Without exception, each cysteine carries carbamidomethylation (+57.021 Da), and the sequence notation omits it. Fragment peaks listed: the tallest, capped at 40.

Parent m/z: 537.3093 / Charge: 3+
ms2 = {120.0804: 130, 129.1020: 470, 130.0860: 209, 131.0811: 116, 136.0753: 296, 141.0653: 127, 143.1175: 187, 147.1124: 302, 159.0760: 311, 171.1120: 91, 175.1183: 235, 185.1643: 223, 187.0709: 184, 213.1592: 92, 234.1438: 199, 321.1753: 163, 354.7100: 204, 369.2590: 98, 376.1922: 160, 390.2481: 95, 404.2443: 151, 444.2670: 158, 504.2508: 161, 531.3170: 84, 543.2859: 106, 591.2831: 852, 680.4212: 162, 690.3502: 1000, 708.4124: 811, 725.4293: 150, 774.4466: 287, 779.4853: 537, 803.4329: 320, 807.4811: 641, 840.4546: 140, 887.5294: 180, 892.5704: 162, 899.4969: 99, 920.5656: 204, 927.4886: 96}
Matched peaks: y1 (175.12); a2 (185.16); b2 (213.16); b7 2+ (354.71); b3 (369.26); y3 (376.19); b8 2+ (404.24); y4 (504.25); y5 (591.28); a7 (680.42); y6 (690.35); b7 (708.41); a8 (779.49); y7 (803.43); b8 (807.48); a9 (892.57); b9 (920.57)
Suggested sequence: VLRPGGQVIVSQSNR
P(correct): 99%
Mods: none | Chemical formula: C68H120N24O21 | Calculated mass: 1608.9060 Da | Precursor error: +0.1 ppm | Intensity explained: 59% | Bonds covered: 9 of 14 | From protein: Methyltransferase type 11 domain-containing protein (PHATRDRAFT_14191, B7G4C3) | Protein's organism: Phaeodactylum tricornutum | Measured neutral mass: 1608.906 Da

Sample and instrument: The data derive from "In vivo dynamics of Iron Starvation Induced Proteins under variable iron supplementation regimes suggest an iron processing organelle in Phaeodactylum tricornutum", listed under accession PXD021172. The sample was sourced from Phaeodactylum tricornutum. The sample: material: cells. Protease for the digest: trypsin. The data come from Q Exactive Plus.